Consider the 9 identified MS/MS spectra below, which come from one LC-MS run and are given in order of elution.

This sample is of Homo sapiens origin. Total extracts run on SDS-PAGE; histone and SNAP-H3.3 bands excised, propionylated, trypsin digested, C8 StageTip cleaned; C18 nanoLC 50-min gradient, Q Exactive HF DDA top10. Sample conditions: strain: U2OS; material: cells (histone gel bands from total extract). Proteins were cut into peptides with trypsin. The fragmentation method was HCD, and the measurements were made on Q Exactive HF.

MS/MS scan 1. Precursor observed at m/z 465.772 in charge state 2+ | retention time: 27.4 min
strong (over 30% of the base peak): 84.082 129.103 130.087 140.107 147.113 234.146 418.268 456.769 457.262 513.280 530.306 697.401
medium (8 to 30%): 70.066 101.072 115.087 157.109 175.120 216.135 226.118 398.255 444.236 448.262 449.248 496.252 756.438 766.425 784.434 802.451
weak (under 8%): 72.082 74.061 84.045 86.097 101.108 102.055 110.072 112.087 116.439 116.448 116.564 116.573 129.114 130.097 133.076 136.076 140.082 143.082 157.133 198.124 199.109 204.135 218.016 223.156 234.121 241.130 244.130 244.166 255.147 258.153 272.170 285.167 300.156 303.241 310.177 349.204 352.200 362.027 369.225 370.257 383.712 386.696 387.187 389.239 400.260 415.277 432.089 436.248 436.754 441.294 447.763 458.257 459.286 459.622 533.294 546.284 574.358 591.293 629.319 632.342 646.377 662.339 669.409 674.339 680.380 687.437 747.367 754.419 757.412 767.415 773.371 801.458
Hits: {"RQLDK(prop)SK": "90%"}
Explained intensity: 60%; Cleavages seen: 5 of 6; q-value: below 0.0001; Neutral mass: 929.529 Da
Peaks accounted for:
imm(Q-NH3): 84.045
imm(K-NH3): 84.082
imm(L/I): 86.097
imm(Q): 101.072
imm(K): 101.108
imm(R-NH3): 112.087
y1-H2O: 129.103
a1: 129.114
y1-NH3: 130.087
y1: 147.113
y2-H2O: 216.135
y2: 234.146
b2: 285.167
internal DK(prop): 300.156
b5²⁺: 349.204
a3: 370.257
b6-H2O²⁺: 383.712
internal DK(prop)S: 387.187
b3: 398.255
y3-H2O: 400.260
y3: 418.268
parent-H2O²⁺: 456.769
parent-NH3²⁺: 457.262
b4-NH3: 496.252
b4: 513.280
y4: 533.294
y5: 646.377
a5: 669.409
b5-NH3: 680.380
b5: 697.401
a6: 756.438
y6-NH3: 757.412
b6-H2O: 766.425
b6: 784.434

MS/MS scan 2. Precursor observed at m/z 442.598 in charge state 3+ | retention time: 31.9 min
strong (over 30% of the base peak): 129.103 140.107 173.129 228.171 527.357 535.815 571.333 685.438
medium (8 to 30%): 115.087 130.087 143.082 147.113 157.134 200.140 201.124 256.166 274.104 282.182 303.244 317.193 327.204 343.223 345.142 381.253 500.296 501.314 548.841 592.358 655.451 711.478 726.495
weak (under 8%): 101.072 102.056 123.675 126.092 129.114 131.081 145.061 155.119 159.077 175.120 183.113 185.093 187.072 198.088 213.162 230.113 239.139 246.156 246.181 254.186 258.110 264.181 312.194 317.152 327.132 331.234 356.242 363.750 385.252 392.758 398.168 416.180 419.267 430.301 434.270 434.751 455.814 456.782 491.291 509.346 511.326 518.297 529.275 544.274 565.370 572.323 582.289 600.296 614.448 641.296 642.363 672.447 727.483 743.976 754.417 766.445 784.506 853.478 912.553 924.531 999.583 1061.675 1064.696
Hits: {"K(prop)AASGEAKPK(prop)VK": "85%", "(prop)-KAASGEAKPK(prop)VK": "5%"}
The fragments leave the site open.
Explained intensity: 45%; Cleavages seen: 10 of 11; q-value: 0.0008; Neutral mass: 1324.772 Da
Peaks accounted for for the leading candidate:
imm(E): 102.056
y1-H2O: 129.103
y1-NH3: 130.087
y1: 147.113
a1: 157.134
a2: 228.171
internal AAS: 230.113
b2-NH3: 239.139
y2: 246.181
b2: 256.166
internal GEA: 258.110
y4²⁺: 264.181
internal SGE: 274.104
b3: 327.204
internal ASGE: 345.142
y6²⁺: 363.750
internal PK(prop)V: 381.253
y7-H2O²⁺: 419.267
y3: 430.301
y8²⁺: 456.782
y9-H2O²⁺: 491.291
y9²⁺: 500.296
y4-H2O: 509.346
y4: 527.357
y10²⁺: 535.815
y11²⁺: 571.333
b6-H2O: 582.289
b6: 600.296
y5: 655.451
y6: 726.495
y8: 912.553
y9: 999.583

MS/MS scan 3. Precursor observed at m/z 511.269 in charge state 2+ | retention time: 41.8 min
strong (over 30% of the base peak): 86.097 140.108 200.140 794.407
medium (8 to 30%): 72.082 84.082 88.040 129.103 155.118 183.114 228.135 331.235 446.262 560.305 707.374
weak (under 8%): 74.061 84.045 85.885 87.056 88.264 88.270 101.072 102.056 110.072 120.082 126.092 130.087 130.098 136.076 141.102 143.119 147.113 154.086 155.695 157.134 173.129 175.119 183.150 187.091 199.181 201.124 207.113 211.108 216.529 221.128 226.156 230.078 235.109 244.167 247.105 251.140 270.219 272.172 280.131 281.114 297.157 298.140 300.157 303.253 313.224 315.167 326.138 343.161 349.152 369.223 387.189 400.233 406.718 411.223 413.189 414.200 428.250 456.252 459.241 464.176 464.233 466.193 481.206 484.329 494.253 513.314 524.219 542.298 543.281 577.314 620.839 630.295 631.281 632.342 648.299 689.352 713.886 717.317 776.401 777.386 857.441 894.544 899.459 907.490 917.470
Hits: {"NISFNDK(prop)K": "90%"}
Explained intensity: 67%; Cleavages seen: 7 of 7; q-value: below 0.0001; Neutral mass: 1020.523 Da
Peaks accounted for:
imm(K-NH3): 84.082
imm(L/I): 86.097
a1: 87.056
imm(D): 88.040
imm(F): 120.082
y1-H2O: 129.103
y1-NH3: 130.087
y1: 147.113
internal IS-CO: 173.129
internal IS-H2O: 183.114
a2: 200.140
internal IS: 201.124
internal SF-CO: 207.113
b2-NH3: 211.108
b2: 228.135
internal ND: 230.078
internal SF: 235.109
b3-H2O: 297.157
b3-NH3: 298.140
internal DK(prop): 300.157
y2-H2O: 313.224
b3: 315.167
y2: 331.235
internal SFN: 349.152
internal NDK(prop): 414.200
y3-H2O: 428.250
y3: 446.262
internal SFND: 464.176
y4-H2O: 542.298
y4-NH3: 543.281
y4: 560.305
y5: 707.374
y6-H2O: 776.401
y6-NH3: 777.386
y6: 794.407
y7: 907.490

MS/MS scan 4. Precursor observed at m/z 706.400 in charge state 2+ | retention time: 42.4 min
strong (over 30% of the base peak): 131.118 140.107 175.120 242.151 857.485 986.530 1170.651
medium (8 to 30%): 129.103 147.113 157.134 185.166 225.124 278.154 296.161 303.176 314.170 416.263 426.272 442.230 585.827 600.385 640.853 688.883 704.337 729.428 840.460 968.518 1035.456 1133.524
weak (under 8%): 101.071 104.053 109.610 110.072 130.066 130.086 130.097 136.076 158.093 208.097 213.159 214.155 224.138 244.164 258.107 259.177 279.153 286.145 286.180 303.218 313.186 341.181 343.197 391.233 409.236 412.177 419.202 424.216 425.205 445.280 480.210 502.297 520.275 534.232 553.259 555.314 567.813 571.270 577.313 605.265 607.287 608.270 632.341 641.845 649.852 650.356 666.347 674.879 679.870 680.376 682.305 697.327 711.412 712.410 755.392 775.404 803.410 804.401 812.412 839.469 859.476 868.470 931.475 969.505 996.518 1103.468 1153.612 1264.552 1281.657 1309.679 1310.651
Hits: {"LQK(prop)EQEK(prop)LQR": "90%"}
Explained intensity: 58%; Cleavages seen: 9 of 9; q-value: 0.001; Neutral mass: 1410.785 Da
Peaks accounted for:
imm(Q): 101.071
y1-NH3: 158.093
y1: 175.120
a2: 214.155
b2-H2O: 224.138
b2-NH3: 225.124
b2: 242.151
internal EQ: 258.107
internal K(prop)E-H2O: 296.161
y2: 303.176
internal QK(prop): 313.186
internal K(prop)E: 314.170
y3: 416.263
b3: 426.272
internal QK(prop)E: 442.230
b4: 555.314
internal K(prop)EQE: 571.270
y8-NH3²⁺: 577.313
y8²⁺: 585.827
y4: 600.385
y9-H2O²⁺: 640.853
y9²⁺: 649.852
y9²⁺ M+1: 650.356
b5-NH3: 666.347
y5-H2O: 711.412
y5-NH3: 712.410
y5: 729.428
b6: 812.412
y6-H2O: 839.469
y6-NH3: 840.460
y6: 857.485
y7-H2O: 968.518
y7-NH3: 969.505
y7: 986.530
y8-NH3: 1153.612
y8: 1170.651

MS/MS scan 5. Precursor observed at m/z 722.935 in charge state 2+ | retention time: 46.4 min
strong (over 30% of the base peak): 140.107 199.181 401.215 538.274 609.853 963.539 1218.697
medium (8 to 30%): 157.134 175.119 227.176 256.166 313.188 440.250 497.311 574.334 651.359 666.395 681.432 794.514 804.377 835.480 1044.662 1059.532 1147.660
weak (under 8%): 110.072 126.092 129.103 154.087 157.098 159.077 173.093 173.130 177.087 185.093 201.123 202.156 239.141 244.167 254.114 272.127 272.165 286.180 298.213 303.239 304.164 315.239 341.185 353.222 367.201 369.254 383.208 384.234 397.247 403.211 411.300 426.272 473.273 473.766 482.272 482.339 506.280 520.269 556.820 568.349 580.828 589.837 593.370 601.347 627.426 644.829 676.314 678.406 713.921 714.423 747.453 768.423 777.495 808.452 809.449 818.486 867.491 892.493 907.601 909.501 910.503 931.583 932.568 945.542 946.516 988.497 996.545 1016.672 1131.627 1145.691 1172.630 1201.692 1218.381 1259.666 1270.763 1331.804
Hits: {"ILAK(prop)QK(prop)IHPER": "90%"}
Explained intensity: 65%; Cleavages seen: 10 of 10; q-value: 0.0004; Neutral mass: 1443.855 Da
Peaks accounted for:
imm(H): 110.072
y1: 175.119
a2: 199.181
b2: 227.176
internal AK(prop): 256.166
b3: 298.213
y2: 304.164
internal K(prop)Q: 313.188
y3-H2O: 383.208
y3: 401.215
internal QK(prop)I: 426.272
y7-H2O²⁺: 473.273
y7²⁺: 482.272
b4: 482.339
internal K(prop)QK(prop): 497.311
y4-H2O: 520.269
y4: 538.274
internal AK(prop)QK(prop): 568.349
y8²⁺: 574.334
b5-NH3: 593.370
y9²⁺: 609.853
y5: 651.359
y10²⁺: 666.395
parent-NH3²⁺: 714.423
b6-NH3: 777.495
b6: 794.514
y6: 835.480
b7: 907.601
y7-NH3: 946.516
y7: 963.539
b8: 1044.662
y8: 1147.660
y9: 1218.697
b10: 1270.763

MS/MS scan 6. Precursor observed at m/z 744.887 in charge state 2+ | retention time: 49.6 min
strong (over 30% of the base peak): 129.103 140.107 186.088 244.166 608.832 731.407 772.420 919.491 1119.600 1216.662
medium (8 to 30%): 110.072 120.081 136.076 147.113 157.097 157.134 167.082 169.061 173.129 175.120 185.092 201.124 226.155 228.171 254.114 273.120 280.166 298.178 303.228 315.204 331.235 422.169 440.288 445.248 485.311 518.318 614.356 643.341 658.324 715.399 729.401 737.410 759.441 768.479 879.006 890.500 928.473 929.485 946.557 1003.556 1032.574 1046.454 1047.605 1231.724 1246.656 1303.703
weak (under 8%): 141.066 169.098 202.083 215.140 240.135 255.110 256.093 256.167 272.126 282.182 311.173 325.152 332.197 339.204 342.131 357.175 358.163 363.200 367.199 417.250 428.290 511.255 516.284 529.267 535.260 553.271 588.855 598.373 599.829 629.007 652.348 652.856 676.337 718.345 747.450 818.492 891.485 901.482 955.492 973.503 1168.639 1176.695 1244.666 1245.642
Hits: {"ANSPSLFGTEGK(prop)PK": "90%"}
Explained intensity: 55%; Cleavages seen: 12 of 13; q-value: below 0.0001; Neutral mass: 1487.759 Da
Peaks accounted for:
imm(F): 120.081
y1-H2O: 129.103
y1: 147.113
internal SP-CO: 157.097
internal SP-H2O: 167.082
b2-NH3: 169.061
internal SL-CO: 173.129
internal SP: 185.092
b2: 186.088
internal SL: 201.124
internal NS: 202.083
y2-H2O: 226.155
y2: 244.166
internal SPS-H2O: 254.114
b3-H2O: 255.110
b3-NH3: 256.093
internal SPS: 272.126
b3: 273.120
internal PSL-H2O: 280.166
internal K(prop)P: 282.182
internal PSL: 298.178
internal GK(prop)P: 339.204
y3: 428.290
internal PSLF: 445.248
y4: 485.311
y11-H2O²⁺: 599.829
y11²⁺: 608.832
y5: 614.356
y12-H2O²⁺: 643.341
y12²⁺: 652.348
y6: 715.399
y7: 772.420
y8-H2O: 901.482
y8: 919.491
y9: 1032.574
y10: 1119.600
y11: 1216.662
y12: 1303.703

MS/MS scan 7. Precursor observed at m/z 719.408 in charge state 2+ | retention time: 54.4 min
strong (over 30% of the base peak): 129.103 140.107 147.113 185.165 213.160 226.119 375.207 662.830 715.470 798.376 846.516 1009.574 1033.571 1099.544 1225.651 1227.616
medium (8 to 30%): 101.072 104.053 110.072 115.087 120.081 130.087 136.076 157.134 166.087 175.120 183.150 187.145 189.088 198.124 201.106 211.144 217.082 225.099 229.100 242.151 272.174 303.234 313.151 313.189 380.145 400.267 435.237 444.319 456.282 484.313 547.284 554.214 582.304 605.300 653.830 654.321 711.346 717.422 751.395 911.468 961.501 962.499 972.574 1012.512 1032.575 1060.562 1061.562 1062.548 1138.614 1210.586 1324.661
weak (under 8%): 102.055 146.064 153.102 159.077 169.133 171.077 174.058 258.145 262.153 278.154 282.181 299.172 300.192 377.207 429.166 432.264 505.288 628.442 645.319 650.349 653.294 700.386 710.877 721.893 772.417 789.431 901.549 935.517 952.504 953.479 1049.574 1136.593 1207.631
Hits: {"LVSEYMSK(prop)K(prop)IK": "90%"}
Explained intensity: 30%; Cleavages seen: 8 of 10; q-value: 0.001; Neutral mass: 1436.801 Da
Peaks accounted for:
imm(E): 102.055
imm(M): 104.053
y1-H2O: 129.103
y1-NH3: 130.087
imm(Y): 136.076
y1: 147.113
a2: 185.165
b2: 213.160
b3-H2O: 282.181
b3: 300.192
internal SEY: 380.145
y3: 444.319
internal SK(prop)K(prop): 456.282
y7²⁺: 505.288
y4: 628.442
y5: 715.470
y6: 846.516
y7: 1009.574
y8: 1138.614
y9-H2O: 1207.631
y9: 1225.651

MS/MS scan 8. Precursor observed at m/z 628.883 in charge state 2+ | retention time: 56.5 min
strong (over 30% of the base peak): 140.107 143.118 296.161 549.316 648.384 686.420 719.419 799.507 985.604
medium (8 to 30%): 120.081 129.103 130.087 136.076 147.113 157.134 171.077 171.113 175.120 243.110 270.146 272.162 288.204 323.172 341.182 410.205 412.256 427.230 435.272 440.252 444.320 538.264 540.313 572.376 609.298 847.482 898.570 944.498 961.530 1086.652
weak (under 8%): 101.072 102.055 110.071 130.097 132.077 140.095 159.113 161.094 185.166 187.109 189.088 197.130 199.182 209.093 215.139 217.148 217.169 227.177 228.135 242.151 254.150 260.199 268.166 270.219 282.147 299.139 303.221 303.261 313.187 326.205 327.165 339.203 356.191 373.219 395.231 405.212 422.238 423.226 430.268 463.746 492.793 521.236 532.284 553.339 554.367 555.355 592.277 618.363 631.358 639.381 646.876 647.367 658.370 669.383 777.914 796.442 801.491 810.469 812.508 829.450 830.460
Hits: {"GLTSVINQK(prop)LK": "90%"}
Explained intensity: 40%; Cleavages seen: 9 of 10; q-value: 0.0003; Neutral mass: 1255.751 Da
Peaks accounted for:
imm(Q): 101.072
y1-H2O: 129.103
y1-NH3: 130.087
a2: 143.118
y1: 147.113
b2: 171.113
b3-H2O: 254.150
y2: 260.199
b3: 272.162
b4-H2O: 341.182
internal INQ: 356.191
internal NQK(prop): 427.230
b5-H2O: 440.252
y3: 444.320
internal INQK(prop): 540.313
b6-H2O: 553.339
y4-H2O: 554.367
y4-NH3: 555.355
y4: 572.376
y5: 686.420
y6: 799.507
y7: 898.570
y8: 985.604
y9: 1086.652

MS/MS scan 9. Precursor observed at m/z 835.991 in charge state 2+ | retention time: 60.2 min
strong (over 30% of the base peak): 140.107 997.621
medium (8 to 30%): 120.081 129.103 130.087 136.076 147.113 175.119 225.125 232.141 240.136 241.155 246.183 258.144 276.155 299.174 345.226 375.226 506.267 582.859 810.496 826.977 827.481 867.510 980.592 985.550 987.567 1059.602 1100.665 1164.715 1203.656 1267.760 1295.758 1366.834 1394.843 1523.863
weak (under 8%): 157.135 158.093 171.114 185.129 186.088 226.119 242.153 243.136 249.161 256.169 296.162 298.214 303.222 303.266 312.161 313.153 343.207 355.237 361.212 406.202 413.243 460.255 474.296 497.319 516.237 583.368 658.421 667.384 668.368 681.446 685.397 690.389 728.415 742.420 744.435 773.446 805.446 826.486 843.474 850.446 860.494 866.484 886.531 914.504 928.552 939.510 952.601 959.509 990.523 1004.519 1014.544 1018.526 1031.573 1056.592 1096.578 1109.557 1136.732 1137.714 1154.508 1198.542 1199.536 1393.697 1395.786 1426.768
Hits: {"RVLQALEGLK(prop)MVEK via the M+1 peak": "90%"}
Explained intensity: 34%; Cleavages seen: 9 of 13; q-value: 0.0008; Neutral mass: 1669.967 Da (M+1 peak)
Peaks accounted for:
y1-H2O: 129.103
y1-NH3: 130.087
y1: 147.113
y2-H2O: 258.144
y2: 276.155
internal GLK(prop): 355.237
y3: 375.226
internal LEGL: 413.243
b4: 497.319
y4: 506.267
b10²⁺: 582.859
b6: 681.446
y5: 690.389
b7: 810.496
parent-H2O²⁺: 826.486
parent-NH3²⁺: 826.977
parent-NH3²⁺ M+1: 827.481
y7-NH3: 843.474
y7: 860.494
b8: 867.510
a9: 952.601
b9: 980.592
b10: 1164.715
a11: 1267.760
b11: 1295.758
a12: 1366.834
b12: 1394.843
b13: 1523.863